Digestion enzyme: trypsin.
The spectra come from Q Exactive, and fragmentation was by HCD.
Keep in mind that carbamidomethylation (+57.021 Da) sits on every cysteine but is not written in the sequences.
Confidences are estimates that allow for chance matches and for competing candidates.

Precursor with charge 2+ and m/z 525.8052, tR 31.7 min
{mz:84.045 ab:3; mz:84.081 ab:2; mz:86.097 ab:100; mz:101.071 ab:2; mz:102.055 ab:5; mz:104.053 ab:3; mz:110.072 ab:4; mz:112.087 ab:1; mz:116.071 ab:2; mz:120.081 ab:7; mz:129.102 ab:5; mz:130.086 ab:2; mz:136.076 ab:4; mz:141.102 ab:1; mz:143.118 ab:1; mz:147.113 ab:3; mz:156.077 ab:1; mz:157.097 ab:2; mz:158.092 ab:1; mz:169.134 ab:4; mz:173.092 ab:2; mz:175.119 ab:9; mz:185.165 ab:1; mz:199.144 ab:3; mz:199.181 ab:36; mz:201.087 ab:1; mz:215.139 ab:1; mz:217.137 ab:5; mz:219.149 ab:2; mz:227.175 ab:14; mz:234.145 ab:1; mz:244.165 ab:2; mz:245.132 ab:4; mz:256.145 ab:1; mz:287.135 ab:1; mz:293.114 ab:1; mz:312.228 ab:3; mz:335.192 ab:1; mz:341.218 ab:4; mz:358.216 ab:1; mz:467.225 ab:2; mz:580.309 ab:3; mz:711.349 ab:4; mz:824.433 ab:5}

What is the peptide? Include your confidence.
1. IIIMLYER, 99%

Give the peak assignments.
86.097 -> L/I immonium; 199.181 -> a2+; 227.175 -> b2+; 175.119 -> y1+; 102.055 -> E immonium; 217.137 -> int(IM-CO); 824.433 -> y6+; 245.132 -> int(IM); 711.349 -> y5+; 136.076 -> Y immonium; 84.045 -> E-H2O immonium; 580.309 -> y4+; 104.053 -> M immonium; 467.225 -> y3+; 158.092 -> y1-NH3+; 358.216 -> int(IIM); 293.114 -> int(YE); 112.087 -> R-NH3 immonium; 287.135 -> y2-NH3+